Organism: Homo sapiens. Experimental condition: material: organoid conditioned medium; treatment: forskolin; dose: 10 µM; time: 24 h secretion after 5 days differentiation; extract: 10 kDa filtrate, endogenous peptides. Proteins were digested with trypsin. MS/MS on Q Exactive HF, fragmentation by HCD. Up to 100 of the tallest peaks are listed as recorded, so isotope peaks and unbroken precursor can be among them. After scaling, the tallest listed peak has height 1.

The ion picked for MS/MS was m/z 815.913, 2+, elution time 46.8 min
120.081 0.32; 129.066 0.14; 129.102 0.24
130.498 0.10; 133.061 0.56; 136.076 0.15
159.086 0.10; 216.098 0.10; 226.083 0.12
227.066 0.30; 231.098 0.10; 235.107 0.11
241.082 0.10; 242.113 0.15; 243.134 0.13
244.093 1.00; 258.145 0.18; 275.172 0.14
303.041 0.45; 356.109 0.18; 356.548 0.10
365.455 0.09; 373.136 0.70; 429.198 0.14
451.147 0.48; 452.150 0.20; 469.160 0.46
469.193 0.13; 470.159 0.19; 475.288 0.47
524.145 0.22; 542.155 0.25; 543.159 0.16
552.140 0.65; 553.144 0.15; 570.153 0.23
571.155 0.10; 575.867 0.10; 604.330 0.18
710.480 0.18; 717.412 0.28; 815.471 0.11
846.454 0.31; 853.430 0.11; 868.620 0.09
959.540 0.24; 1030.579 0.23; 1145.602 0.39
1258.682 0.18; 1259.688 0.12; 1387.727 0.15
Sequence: DQELDALEIETVQK, very strong, 99%
Modified residues: none
Chemical formula: C69H115N17O28
Intensity explained: 50%
Bonds covered: 10 of 13
Precursor neutral mass: 1629.811 Da
Cleavage: one end was not made by the enzyme
Residues whose order the peaks leave open: D1-Q2, T11-V12, Q13-K14
Fragment assignments: y2 +QK (275.172), y4 +TV (475.288), y5 +E (604.330), y6 +I (717.412), y7 +E (846.454), y8 +L (959.540), y9 +A (1030.579), y10 +D (1145.602), y11 +L (1258.682), y12 +E (1387.727), b2 +DQ (244.093), b3 +E (373.136), y1-H2O (129.102), y2-NH3 (258.145), b2-H2O (226.083), b2-NH3 (227.066), b3-NH3 (356.109), b4-NH3 (469.193), a2 (216.098), ET internal (231.098), EL internal (243.134), ELDA internal (429.198), y11 iso1 (1259.688)